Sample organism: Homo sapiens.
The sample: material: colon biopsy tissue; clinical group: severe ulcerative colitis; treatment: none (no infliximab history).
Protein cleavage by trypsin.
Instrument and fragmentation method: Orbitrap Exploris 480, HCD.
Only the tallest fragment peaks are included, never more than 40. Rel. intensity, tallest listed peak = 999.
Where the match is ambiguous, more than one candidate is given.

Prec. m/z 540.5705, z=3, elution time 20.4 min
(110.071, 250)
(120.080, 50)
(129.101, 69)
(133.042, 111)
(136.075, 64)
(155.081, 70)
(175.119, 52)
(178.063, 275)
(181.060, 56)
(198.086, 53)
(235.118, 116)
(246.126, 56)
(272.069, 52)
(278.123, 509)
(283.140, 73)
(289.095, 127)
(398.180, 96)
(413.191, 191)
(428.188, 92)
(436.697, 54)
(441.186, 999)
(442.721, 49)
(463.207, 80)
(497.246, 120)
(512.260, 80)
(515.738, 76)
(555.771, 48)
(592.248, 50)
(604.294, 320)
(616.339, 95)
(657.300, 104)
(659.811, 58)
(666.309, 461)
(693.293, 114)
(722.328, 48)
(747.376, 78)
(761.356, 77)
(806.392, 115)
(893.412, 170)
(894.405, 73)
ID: C(cam)QPGFHSLTEAGC(cam)R
Certainty: 99%
Modifications: carbamidomethylation on C1 and carbamidomethylation on C13; Molecular formula: C66H102N22O22S2; Monoisotopic mass: 1618.6980 Da; Error: -5.2 ppm; Measured neutral mass: 1618.690 Da; Residues the ladder does not order: C1-Q2, P3-F5, S7-L8, A11-C13
Interpreted peaks: 175.119 y1+ | 463.207 y4+ | 592.248 y5+ | 693.293 y6+ | 893.412 y8+ | 515.738 y9++ | 666.309 y12++ | 289.095 b2+ | 657.300 y12-H2O++ | 272.069 b2-NH3+ | 133.042 a1+ | 283.140 internal QPG | 110.071 imm(H) | 120.080 imm(F)